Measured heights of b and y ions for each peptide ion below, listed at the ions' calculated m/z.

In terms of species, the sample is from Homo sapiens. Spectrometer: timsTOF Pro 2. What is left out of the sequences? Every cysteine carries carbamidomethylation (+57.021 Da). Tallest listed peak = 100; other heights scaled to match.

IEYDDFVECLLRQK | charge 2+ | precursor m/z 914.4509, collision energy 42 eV
243.134 [77%] [b2]
431.272 [100%] [y3]
521.224 [78%] [b4]
544.357 [47%] [y4]
636.251 [8%] [b5]
783.320 [57%] [b6]
817.471 [37%] [y6]
882.388 [63%] [b7]
946.514 [79%] [y7]
1011.431 [60%] [b8]
1045.582 [58%] [y8]
1192.651 [25%] [y9]
1422.705 [11%] [y11]
1553.730 [64%] [b12]
1585.768 [23%] [y12]
1681.789 [46%] [b13]

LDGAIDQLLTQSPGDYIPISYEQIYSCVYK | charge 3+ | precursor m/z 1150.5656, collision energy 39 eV
310.176 [35%] [y2]
409.245 [38%] [y3]
470.261 [61%] [b5]
569.275 [25%] [y4]
585.288 [41%] [b6]
656.307 [57%] [y5]
713.346 [56%] [b7]
819.371 [42%] [y6]
825.398 [100%] [y13++]
826.430 [44%] [b8]
881.940 [30%] [y14++]
932.455 [33%] [y7]
939.515 [54%] [b9]
963.471 [51%] [y15++]
1040.562 [24%] [b10]
1060.513 [25%] [y8]
1098.022 [57%] [y18++]
1141.538 [29%] [y19++]
1168.621 [33%] [b11]
1189.556 [28%] [y9]
1205.567 [29%] [y20++]
1255.653 [49%] [b12]
1256.091 [31%] [y21++]
1352.619 [22%] [y10]
1369.175 [32%] [y23++]
1439.651 [25%] [y11]
1490.718 [12%] [y25++]
1524.754 [60%] [b15]
1611.289 [29%] [y28++]
1649.788 [31%] [y13]

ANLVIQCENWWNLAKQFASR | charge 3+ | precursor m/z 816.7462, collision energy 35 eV
299.171 [36%] [b3]
398.240 [76%] [b4]
608.315 [99%] [y5]
736.410 [42%] [y6]
799.413 [15%] [b7]
807.447 [30%] [y7]
905.428 [42%] [y14++]
1025.999 [84%] [y16++]
1075.534 [100%] [y17++]
1132.076 [36%] [y18++]

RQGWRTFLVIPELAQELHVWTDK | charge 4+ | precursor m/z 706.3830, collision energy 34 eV
393.201 [14%] [y6++]
393.212 [31%] [b6++]
514.264 [38%] [y8++]
523.288 [27%] [b8++]
528.268 [15%] [b4]
549.267 [28%] [y4]
572.822 [48%] [b9++]
578.293 [25%] [y9++]
629.364 [29%] [b10++]
648.335 [9%] [y5]
670.354 [20%] [y11++]
742.412 [100%] [b12++]
783.402 [38%] [y13++]
785.394 [30%] [y6]
785.417 [27%] [b6]
798.954 [19%] [b13++]
834.473 [35%] [b14++]
898.478 [10%] [y7]
898.502 [50%] [b15++]
932.485 [25%] [b7]
963.023 [32%] [b16++]
1019.554 [23%] [y17++]
1019.565 [23%] [b17++]
1027.521 [15%] [y8]
1155.579 [12%] [y9]
1226.616 [3%] [y10]
1257.721 [15%] [b10]
1339.700 [12%] [y11]

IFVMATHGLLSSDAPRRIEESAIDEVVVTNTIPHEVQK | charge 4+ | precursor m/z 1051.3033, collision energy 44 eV
360.228 [58%] [b3]
476.267 [9%] [y8++]
583.812 [100%] [y10++]
737.394 [75%] [y6]
850.478 [61%] [y7]
951.526 [64%] [y8]
1054.547 [86%] [y19++]
1065.569 [60%] [y9]
1112.581 [58%] [b20++]
1166.616 [7%] [y10]
1170.634 [42%] [b11]
1372.693 [7%] [b13]
1469.261 [45%] [b27++]

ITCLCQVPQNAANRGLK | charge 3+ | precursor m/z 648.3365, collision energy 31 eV
365.222 [48%] [y7++]
534.799 [30%] [y10++]
584.333 [16%] [y11++]
648.363 [100%] [y12++]
728.378 [40%] [y13++]
784.920 [30%] [y14++]
843.480 [21%] [y8]
864.935 [23%] [y15++]
915.459 [32%] [y16++]
1068.591 [35%] [y10]

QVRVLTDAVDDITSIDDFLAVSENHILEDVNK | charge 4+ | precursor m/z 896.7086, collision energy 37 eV
406.735 [51%] [b7++]
442.253 [42%] [b8++]
475.251 [51%] [y4]
491.788 [29%] [b9++]
541.285 [37%] [y9++]
549.301 [31%] [b10++]
596.388 [17%] [b5]
606.815 [100%] [b11++]
649.323 [26%] [y11++]
663.357 [44%] [b12++]
698.857 [37%] [y12++]
713.880 [39%] [b13++]
717.378 [24%] [y6]
734.376 [35%] [y13++]
757.396 [26%] [b14++]
790.918 [27%] [y14++]
812.462 [37%] [b7]
830.462 [16%] [y7]
883.500 [42%] [b8]
921.965 [26%] [y16++]
979.479 [43%] [y17++]
982.568 [25%] [b9]
1036.021 [40%] [y18++]
1079.537 [32%] [y19++]
1081.564 [40%] [y9]
1094.560 [11%] [b20++]
1097.595 [33%] [b10]
1130.061 [27%] [y20++]
1187.610 [31%] [b22++]
1210.606 [20%] [y10]
1212.622 [24%] [b11]
1297.638 [16%] [y11]
1301.630 [37%] [y23++]
1325.706 [21%] [b12]
1351.164 [21%] [y24++]
1396.707 [16%] [y12]
1467.744 [14%] [y13]

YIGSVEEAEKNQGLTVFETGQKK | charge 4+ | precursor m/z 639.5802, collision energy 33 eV
421.208 [44%] [b4]
519.285 [91%] [y9++]
561.336 [91%] [y5]
690.378 [39%] [y6]
789.436 [6%] [y14++]
810.399 [100%] [b15++]
837.446 [66%] [y7]
853.957 [54%] [y15++]
889.476 [60%] [y16++]
936.515 [16%] [y8]
1018.518 [66%] [y18++]
1037.563 [78%] [y9]
1207.668 [14%] [y11]
1335.727 [42%] [y12]